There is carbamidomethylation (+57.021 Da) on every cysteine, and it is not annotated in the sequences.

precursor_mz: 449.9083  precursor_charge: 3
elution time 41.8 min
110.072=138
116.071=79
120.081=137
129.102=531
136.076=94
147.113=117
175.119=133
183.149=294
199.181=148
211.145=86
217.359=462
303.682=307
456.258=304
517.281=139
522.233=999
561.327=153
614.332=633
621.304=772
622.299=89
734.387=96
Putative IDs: {"RSYDVLPPAMAK": 0.90}
Chemical formula: C60H98N16O17S
Calculated monoisotopic mass: 1346.7017 Da
Bond coverage: 5 of 11
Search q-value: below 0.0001
From protein: 2,3-bisphosphoglycerate-dependent phosphoglycerate mutase (gpmA, P59161)
Position in protein: 115-126
Protein's organism: Streptococcus mutans
Order taken from the database: R1-D4, P8-A11
Peak annotations: b4 (522.233), b5 (621.304), y6 (614.332), y1-18 (129.102), internal-LP-28 (183.149), y5 (517.281), y1 (147.113), b6 (734.387), imm. Y (136.076), internal-LP (211.145)

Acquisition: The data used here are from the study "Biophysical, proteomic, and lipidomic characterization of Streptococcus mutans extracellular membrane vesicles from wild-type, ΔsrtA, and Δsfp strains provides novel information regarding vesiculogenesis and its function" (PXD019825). The sample derives from Streptococcus mutans serotype C. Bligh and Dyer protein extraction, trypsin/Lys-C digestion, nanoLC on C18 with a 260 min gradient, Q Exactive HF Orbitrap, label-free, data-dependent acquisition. The sample: material: cytoplasmic membrane; medium: Terleckyj defined medium; genotype: wild type. Peptides were produced with trypsin as the protease. The measurements were made on Q Exactive HF.